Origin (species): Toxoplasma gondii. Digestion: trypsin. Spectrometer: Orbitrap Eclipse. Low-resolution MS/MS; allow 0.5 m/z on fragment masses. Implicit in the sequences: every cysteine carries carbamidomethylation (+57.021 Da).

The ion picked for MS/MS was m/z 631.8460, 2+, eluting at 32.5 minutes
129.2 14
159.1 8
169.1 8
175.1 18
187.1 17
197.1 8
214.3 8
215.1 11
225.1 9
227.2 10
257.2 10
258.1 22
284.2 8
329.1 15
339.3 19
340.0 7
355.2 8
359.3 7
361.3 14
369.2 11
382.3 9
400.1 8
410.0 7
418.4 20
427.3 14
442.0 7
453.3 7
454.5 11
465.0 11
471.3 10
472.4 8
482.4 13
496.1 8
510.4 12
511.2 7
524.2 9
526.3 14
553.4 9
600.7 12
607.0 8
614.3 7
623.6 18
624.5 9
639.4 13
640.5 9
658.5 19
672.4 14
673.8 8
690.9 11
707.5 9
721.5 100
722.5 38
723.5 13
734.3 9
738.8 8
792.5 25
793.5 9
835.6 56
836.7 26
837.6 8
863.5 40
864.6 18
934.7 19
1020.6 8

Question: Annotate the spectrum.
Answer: 721.5 is y7, 863.5 is y9, 722.5 is y7 iso1, 792.5 is y8, 258.1 is b3, 934.7 is y10, 864.6 is y9 iso1, 175.1 is y1, 187.1 is b2, 329.1 is b4, 361.3 is y7(2+), 482.4 is y4, 639.4 is b8, 471.3 is b6, 382.3 is b5-18, 553.4 is y5, 793.5 is y8 iso1, 400.1 is b5, 169.1 is b2-18, 159.1 is a2, 453.3 is b6-18

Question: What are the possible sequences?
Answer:
#1 GEAAAAAPAAPPLR (prob. 0.99)